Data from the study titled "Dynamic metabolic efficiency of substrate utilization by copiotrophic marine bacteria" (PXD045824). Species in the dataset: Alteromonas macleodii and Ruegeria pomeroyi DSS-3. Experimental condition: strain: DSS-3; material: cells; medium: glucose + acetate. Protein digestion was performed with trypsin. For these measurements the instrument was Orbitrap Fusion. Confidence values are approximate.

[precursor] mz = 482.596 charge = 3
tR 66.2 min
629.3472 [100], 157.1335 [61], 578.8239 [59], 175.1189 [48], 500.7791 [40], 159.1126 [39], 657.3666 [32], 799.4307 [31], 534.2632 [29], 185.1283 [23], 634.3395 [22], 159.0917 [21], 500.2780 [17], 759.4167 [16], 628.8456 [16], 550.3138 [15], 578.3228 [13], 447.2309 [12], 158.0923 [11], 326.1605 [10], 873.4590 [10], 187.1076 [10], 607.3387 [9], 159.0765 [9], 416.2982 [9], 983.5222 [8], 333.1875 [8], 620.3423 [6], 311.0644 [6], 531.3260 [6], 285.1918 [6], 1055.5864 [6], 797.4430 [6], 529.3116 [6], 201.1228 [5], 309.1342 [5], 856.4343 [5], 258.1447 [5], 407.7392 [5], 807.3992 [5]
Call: LDRLVSDISNASR
Probability: 0.90
Mods: none
Chemical formula: C59H104N20O22
Bonds covered: 5 of 12
Order taken from the database: L1-D7, A11-S12
Fragment annotation: 175.1189 y1; 799.4307 b7; 534.2632 y5; 500.2780 b9²⁺; 447.2309 y4; 158.0923 y1-NH3; 333.1875 y3; 201.1228 a2